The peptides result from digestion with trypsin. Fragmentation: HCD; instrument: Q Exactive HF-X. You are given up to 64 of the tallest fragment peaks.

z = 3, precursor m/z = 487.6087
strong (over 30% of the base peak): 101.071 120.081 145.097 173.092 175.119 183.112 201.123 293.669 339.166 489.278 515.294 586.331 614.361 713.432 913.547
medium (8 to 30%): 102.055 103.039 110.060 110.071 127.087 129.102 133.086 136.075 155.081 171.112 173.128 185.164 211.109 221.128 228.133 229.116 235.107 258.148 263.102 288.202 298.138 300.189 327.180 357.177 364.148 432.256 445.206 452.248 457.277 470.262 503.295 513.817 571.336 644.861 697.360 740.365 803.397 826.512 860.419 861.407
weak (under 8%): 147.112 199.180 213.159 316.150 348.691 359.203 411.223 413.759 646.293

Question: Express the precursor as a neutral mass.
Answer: By the relation M = (m/z − 1.00728) × 3, M is 1459.804 Da.

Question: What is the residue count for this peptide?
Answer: 13 amino acid residues.

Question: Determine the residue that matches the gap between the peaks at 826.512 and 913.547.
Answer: Here the gap is 87.035, a match for serine (S) with its residue mass of 87.032.

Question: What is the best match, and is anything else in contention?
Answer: ATFDISLVVPKDR
P(correct): 0.99

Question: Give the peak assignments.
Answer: 175.12 -> y1 +R, 515.29 -> y4 +PKD, 258.15 -> y4(2+), 614.36 -> y5 +V, 713.43 -> y6 +V, 826.51 -> y7 +L, 413.76 -> y7(2+), 913.55 -> y8 +S, 457.28 -> y8(2+), 513.82 -> y9(2+) +I, 571.34 -> y10(2+) +D, 644.86 -> y11(2+) +F, 173.09 -> b2 +AT, 586.33 -> b11(2+), 155.08 -> b2-H2O, 145.10 -> a2, 173.13 -> int IS-CO, 183.11 -> int IS-H2O, 185.16 -> int LV-CO, 201.12 -> int IS, 213.16 -> int LV, 229.12 -> int DI, 235.11 -> int FD-CO, 263.10 -> int FD, 298.14 -> int DIS-H2O, 300.19 -> int SLV, 316.15 -> int DIS, 364.15 -> int TFD, 120.08 -> Imm-F